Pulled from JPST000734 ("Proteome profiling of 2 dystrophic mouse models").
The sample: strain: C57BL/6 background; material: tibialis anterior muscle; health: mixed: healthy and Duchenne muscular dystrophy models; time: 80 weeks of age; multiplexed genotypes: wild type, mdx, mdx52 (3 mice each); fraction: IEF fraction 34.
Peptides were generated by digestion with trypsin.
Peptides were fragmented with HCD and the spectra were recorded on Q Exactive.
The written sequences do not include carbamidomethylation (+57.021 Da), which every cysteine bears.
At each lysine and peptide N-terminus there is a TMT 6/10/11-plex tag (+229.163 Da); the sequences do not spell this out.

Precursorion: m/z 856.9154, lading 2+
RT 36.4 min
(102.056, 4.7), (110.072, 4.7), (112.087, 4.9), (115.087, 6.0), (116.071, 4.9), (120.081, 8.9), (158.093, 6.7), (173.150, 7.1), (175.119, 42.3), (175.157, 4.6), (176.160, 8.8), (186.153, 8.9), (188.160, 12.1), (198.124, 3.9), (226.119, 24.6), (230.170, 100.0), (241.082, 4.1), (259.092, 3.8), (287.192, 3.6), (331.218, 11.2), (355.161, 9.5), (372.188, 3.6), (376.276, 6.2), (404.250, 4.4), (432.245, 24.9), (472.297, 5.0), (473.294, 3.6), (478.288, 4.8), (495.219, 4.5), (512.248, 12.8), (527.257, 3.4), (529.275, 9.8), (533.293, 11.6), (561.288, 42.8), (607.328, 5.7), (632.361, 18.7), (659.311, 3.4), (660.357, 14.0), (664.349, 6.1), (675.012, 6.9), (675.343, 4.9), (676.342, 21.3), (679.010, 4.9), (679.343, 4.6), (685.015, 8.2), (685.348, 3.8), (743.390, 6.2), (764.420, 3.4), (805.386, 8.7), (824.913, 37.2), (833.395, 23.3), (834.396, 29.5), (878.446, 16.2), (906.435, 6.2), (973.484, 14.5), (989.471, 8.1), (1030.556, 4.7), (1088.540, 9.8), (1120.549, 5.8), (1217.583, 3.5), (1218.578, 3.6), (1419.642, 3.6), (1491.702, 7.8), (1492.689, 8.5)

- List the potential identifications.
  W[+15.9949]EVM[+15.9949]TEFPQER
ID confidence: 90%
Other candidates: none found

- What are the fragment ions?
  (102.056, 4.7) imm(E), (110.072, 4.7) unknown, (112.087, 4.9) imm(R-NH3), (115.087, 6.0) unknown, (116.071, 4.9) unknown, (120.081, 8.9) imm(F), (158.093, 6.7) y1-NH3+, (173.150, 7.1) unknown, (175.119, 42.3) y1+, (175.157, 4.6) unknown, (176.160, 8.8) unknown, (186.153, 8.9) unknown, (188.160, 12.1) unknown, (198.124, 3.9) unknown, (226.119, 24.6) unknown, (230.170, 100.0) whole tag, (241.082, 4.1) unknown, (259.092, 3.8) unknown, (287.192, 3.6) unknown, (331.218, 11.2) unknown, (355.161, 9.5) int(PQE), (372.188, 3.6) unknown, (376.276, 6.2) unknown, (404.250, 4.4) a1+, (432.245, 24.9) b1+, (472.297, 5.0) unknown, (473.294, 3.6) unknown, (478.288, 4.8) unknown, (495.219, 4.5) unknown, (512.248, 12.8) y4-NH3+, (527.257, 3.4) unknown, (529.275, 9.8) y4+, (533.293, 11.6) a2+, (561.288, 42.8) b2+, (607.328, 5.7) unknown, (632.361, 18.7) a3+, (659.311, 3.4) y5-NH3+, (660.357, 14.0) b3+, (664.349, 6.1) unknown, (675.012, 6.9) unknown, (675.343, 4.9) unknown, (676.342, 21.3) y5+, (679.010, 4.9) unknown, (679.343, 4.6) unknown, (685.015, 8.2) unknown, (685.348, 3.8) unknown, (743.390, 6.2) b4-CH4SO+, (764.420, 3.4) unknown, (805.386, 8.7) y6+, (824.913, 37.2) p-CH4SO++, (833.395, 23.3) unknown, (834.396, 29.5) unknown, (878.446, 16.2) unknown, (906.435, 6.2) y7+, (973.484, 14.5) b6-CH4SO+, (989.471, 8.1) y8-CH4SO+, (1030.556, 4.7) unknown, (1088.540, 9.8) y9-CH4SO+, (1120.549, 5.8) b7-CH4SO+, (1217.583, 3.5) y10-CH4SO+, (1218.578, 3.6) y10-CH4SO+ M+1, (1419.642, 3.6) unknown, (1491.702, 7.8) unknown, (1492.689, 8.5) unknown

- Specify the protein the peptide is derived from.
  Kelch-like protein 41 (Klhl41, A2AUC9), residues 522 to 532.

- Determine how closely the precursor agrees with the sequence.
  A theoretical m/z of 856.9112 puts the error at +4.9 ppm.

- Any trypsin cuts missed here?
  No, none.